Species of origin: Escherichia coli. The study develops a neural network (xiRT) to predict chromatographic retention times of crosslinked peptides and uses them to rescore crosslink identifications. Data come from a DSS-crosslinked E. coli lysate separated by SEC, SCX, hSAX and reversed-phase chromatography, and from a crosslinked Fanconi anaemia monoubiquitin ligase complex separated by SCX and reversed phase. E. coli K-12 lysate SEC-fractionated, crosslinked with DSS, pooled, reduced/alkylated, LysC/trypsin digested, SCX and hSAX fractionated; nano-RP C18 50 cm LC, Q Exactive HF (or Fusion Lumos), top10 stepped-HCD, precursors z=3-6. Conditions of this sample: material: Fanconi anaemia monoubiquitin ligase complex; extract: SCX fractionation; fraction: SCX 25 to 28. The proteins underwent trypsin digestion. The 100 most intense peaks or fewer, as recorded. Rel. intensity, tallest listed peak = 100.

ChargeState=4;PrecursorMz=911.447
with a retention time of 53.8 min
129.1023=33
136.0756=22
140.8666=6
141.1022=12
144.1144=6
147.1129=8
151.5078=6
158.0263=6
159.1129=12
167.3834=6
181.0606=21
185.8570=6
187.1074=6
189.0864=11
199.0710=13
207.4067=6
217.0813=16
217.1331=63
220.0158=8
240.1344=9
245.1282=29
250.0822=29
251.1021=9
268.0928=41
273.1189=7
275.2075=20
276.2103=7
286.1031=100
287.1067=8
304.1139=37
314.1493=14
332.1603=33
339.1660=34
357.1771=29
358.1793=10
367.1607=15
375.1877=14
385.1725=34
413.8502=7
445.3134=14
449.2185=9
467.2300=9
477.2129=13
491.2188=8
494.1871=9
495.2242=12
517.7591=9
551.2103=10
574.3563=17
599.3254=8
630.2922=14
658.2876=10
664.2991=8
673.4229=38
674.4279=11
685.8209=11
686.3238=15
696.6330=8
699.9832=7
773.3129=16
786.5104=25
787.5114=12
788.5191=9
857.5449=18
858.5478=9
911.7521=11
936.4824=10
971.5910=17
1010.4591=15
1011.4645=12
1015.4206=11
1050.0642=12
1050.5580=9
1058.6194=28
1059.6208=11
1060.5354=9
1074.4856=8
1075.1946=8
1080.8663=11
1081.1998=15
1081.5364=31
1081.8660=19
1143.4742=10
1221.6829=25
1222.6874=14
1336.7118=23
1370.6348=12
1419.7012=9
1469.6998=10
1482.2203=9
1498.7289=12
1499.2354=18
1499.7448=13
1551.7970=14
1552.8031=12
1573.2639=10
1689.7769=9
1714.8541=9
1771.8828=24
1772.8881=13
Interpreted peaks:
- y1, 147.11
- y2, 275.21
- y4, 445.31
- y5, 574.36
- y6, 673.42
- y7, 786.51
- y8, 857.54
- y9, 971.59
- y10, 1058.62
- y11, 1221.68
- y12, 1336.71
- y14, 1551.80
- y15, 1714.85
- y16, 1771.88
- y26 2+, 1498.73
- y28 3+, 1080.87
- b2, 217.08
- b3, 304.11
- y1-H2O, 129.10
- b2-H2O, 199.07
- b3-H2O, 286.10
- b4-H2O, 385.17
- a2, 189.09
- int. SNA, 273.12
- int. PFS-H2O, 314.15
- int. PFS, 332.16
- int. YSQD, 494.19
- int. PFSY, 495.22
- int. PFSYY, 658.29
- int. PFSYYD, 773.31
- imm(Y), 136.08
- y2 isotope, 276.21
- b3-H2O isotope, 287.11
- y6 isotope, 674.43
- y7 isotope, 787.51
- y7 2nd isotope, 788.52
- y8 isotope, 858.55
- y10 isotope, 1059.62
- y28 3+ isotope, 1081.20
- y28 3+ 2nd isotope, 1081.54
- y28 3+ 3rd isotope, 1081.87
- y11 isotope, 1222.69
- y26 2+ isotope, 1499.24
- y26 2+ 2nd isotope, 1499.74
- y14 isotope, 1552.80
- y16 isotope, 1772.89
Match: ESSVPFSYYDNQQKVVGYSQDYSNAIVEAVKK
Match probability: 99%
Mods: none
Chemical formula: C163H244N40O55
Cleavages seen: 18 of 31
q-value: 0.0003
Residues whose order the peaks leave open: E1-S2, P5-F6, S7-V16, S19-Q20, A29-V30